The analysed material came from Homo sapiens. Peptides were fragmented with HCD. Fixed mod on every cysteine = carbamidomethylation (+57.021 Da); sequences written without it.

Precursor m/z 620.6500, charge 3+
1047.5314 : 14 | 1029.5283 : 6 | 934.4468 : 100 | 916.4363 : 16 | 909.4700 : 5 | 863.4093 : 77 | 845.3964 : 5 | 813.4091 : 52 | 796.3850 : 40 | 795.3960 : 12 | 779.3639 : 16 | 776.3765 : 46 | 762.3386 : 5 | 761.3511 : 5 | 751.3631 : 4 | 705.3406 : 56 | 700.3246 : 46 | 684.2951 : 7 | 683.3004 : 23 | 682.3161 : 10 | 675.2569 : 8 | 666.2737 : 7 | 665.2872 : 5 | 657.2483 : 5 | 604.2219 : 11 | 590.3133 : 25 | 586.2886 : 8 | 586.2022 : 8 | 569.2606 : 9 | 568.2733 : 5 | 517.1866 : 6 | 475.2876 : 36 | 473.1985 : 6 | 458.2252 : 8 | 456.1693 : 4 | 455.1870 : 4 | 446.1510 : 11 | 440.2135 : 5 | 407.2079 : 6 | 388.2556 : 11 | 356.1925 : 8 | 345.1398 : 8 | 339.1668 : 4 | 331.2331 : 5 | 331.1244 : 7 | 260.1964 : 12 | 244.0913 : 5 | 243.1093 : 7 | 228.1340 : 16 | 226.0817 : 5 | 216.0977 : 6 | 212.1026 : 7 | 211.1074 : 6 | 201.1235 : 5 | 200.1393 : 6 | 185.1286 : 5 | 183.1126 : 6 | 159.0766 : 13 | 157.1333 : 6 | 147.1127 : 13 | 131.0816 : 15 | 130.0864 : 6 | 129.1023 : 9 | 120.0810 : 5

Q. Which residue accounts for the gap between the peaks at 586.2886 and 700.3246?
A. Gap 114.0360: asparagine (N), residue mass 114.0429.

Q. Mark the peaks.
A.
ion	m/z
y1	147.1127
y2	260.1964
y3	331.2331
y4	388.2556
y5	475.2876
y6	590.3133
y7	705.3406
y8	776.3765
y9	863.4093
y10	934.4468
y11	1047.5314
b2	228.1340
b3	356.1925
b5	586.2886
b6	700.3246
b7	813.4091
y1-18	129.1023
y1-17	130.0864
y9-18	845.3964
y10-18	916.4363
y11-18	1029.5283
b2-17	211.1074
b3-17	339.1668
b4-17	440.2135
b5-18	568.2733
b5-17	569.2606
b6-18	682.3161
b6-17	683.3004
b7-18	795.3960
b7-17	796.3850
b8-17	909.4700
a2	200.1393
int. AS-28	131.0816
int. LA-28	157.1333
int. AS	159.0766
int. LA	185.1286
int. SGA	216.0977
int. EN-18	226.0817
int. NQ	243.1093
int. EN	244.0913
int. DSGA	331.1244
int. TEN	345.1398
int. TENL	458.2252
int. NQTE	473.1985

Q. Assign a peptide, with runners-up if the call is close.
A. LNQTENLLASADDSGAIK (confident)